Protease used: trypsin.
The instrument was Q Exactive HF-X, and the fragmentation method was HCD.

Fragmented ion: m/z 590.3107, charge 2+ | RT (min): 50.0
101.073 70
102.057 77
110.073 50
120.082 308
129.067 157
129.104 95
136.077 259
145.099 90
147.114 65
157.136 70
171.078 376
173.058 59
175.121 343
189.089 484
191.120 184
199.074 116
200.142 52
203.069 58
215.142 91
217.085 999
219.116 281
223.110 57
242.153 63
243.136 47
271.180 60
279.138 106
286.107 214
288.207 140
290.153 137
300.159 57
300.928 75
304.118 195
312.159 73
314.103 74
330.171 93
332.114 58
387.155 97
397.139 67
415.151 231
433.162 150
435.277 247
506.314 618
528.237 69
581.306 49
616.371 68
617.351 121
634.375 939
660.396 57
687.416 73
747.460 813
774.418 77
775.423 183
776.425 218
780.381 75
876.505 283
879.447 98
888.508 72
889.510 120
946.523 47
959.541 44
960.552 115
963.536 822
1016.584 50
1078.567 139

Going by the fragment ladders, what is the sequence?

The neutral mass calculated from the precursor m/z 590.3107 and charge 2+ is 1178.607 Da.

y ladder, starting at 19.018 for water plus a proton, read from the C-terminus:
y1 175.121: +156.103 = R
y2 288.207: +113.086 = L/I
y3 435.277: +147.070 = F
y4 506.314: +71.037 = A
y5 634.375: +128.061 = Q
y6 747.460: +113.085 = L/I
y7 876.505: +129.045 = E
y8 963.536: +87.031 = S
y9 1078.567: +115.031 = D
End of the y ladder to MH+: 101.05 = T

In the b series, reading runs from the N-terminus and begins at a proton (1.007):
b2 217.085: +216.078 = a gap, perhaps C + L/I, or D + T, or E + S
b3 304.118: +87.033 = S
b4 433.162: +129.044 = E

The peptide TDSELQAFIR is the match, with a theoretical mass of 1178.593 Da. The ladders do not distinguish L from I.

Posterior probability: 0.99
Assigned peaks:
ion	m/z
y1	175.12
y2	288.21
y3	435.28
y4	506.31
y5	634.38
y6	747.46
y7	876.51
y8	963.54
y9	1078.57
b2	217.09
b3	304.12
b4	433.16
y2-NH3	271.18
y5-NH3	617.35
b2-H2O	199.07
b3-H2O	286.11
b4-H2O	415.15
b5-H2O	528.24
a2	189.09
precursor-H2O++	581.31
int AF-CO	191.12
int DS	203.07
int EL-CO	215.14
int AF	219.12
int LQ	242.15
int EL	243.14
int SEL-H2O	312.16
int DSE-H2O	314.10
int SEL	330.17
int DSE	332.11
imm Q	101.07
imm E	102.06
imm F	120.08